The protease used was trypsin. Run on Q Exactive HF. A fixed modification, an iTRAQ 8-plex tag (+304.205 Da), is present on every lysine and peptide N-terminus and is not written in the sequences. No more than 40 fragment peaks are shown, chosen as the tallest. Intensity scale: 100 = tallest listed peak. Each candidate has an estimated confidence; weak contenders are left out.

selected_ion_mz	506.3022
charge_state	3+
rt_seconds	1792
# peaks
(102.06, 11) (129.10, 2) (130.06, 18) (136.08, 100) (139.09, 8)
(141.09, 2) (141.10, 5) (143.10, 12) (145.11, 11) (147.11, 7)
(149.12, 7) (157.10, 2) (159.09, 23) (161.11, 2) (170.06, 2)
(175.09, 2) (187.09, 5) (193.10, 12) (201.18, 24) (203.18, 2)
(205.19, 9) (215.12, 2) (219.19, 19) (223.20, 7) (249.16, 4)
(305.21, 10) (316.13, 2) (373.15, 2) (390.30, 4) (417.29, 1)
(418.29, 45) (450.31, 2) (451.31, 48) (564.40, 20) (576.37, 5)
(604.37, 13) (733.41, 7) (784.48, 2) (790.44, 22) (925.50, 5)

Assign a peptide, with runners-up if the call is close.
LWEGYLK (99%)

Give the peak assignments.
{"102.06": "immonium E", "136.08": "immonium Y", "159.09": "immonium W", "305.21": "whole tag", "316.13": "WE internal", "373.15": "WEG internal", "390.30": "a1", "418.29": "b1", "451.31": "y1", "564.40": "y2", "576.37": "a2", "604.37": "b2", "733.41": "b3", "784.48": "y4", "790.44": "b4"}

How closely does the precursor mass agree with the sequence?
The theoretical value, m/z 506.3043, yields a relative error of -4.1 ppm.